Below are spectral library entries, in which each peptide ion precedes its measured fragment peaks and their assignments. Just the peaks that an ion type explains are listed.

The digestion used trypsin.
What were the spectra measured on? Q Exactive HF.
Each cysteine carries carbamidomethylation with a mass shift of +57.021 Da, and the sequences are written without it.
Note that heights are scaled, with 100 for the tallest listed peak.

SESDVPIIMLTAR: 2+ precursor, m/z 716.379
- 175.12 | 9 [y1]
- 183.15 | 3 [PI-CO internal]
- 189.09 | 8 [a2]
- 199.18 | 3 [II-CO internal]
- 211.14 | 3 [PI internal]
- 215.14 | 4 [LT internal]
- 217.08 | 21 [b2]
- 227.17 | 1 [II internal]
- 401.13 | 7 [b4-H2O]
- 419.14 | 19 [b4]
- 490.21 | 5 [a5]
- 500.20 | 3 [b5-H2O]
- 518.21 | 2 [b5]
- 591.33 | 5 [y5]
- 704.41 | 7 [y6]
- 914.55 | 100 [y8]
- 1013.61 | 2 [y9]
- 1215.68 | 9 [y11]
Chance of being right: 0.99

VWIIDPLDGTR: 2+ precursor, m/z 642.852
- 159.09 | 5 [imm. W]
- 175.12 | 16 [y1]
- 201.12 | 11 [ID-CO internal]
- 229.12 | 5 [ID internal]
- 258.16 | 28 [a2]
- 286.15 | 97 [b2]
- 333.19 | 31 [y3]
- 399.24 | 10 [b3]
- 448.21 | 13 [y4]
- 658.35 | 100 [y6]
- 773.37 | 25 [y7]
- 886.46 | 39 [y8]
- 999.54 | 44 [y9]
Chance of being right: 0.99

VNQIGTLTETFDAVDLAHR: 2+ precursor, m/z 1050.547
- 175.12 | 38 [y1]
- 214.12 | 18 [b2]
- 243.11 | 11 [NQ internal]
- 312.18 | 5 [y2]
- 342.18 | 96 [b3]
- 383.21 | 11 [y3]
- 496.30 | 37 [y4]
- 611.32 | 17 [y5]
- 781.43 | 36 [y7]
- 896.45 | 5 [y8]
- 1042.03 | 10 [precursor-NH3(2+)]
- 1043.52 | 19 [y9]
- 1144.57 | 41 [y10]
- 1273.62 | 33 [y11]
- 1374.66 | 95 [y12]
- 1487.75 | 30 [y13]
- 1588.78 | 13 [y14]
- 1645.82 | 100 [y15]
- 1758.89 | 11 [y16]
Chance of being right: 0.90